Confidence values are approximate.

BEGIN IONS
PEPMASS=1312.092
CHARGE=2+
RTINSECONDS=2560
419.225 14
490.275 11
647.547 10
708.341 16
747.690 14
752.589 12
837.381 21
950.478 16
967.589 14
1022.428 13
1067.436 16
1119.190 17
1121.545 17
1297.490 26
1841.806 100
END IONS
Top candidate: SQQAFGYSSEDVQM[Oxidation]VIESMASQGK
Match probability: 60%
Precursor neutral mass: 2622.169 Da
What each peak is: y_4 (419.225) | y_7 (708.341) | y_8 (837.381) | y_9 (950.478) | y_17 (1841.806) | b_10-H2O (1067.436)

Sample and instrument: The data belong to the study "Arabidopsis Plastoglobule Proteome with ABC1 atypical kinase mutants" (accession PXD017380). organism=Arabidopsis thaliana. Conditions of this sample: strain: Col-0; time: 2.5 weeks growth; medium: soil, 16 hour photoperiod. The digest was prepared with trypsin. Analysis was carried out on Q Exactive.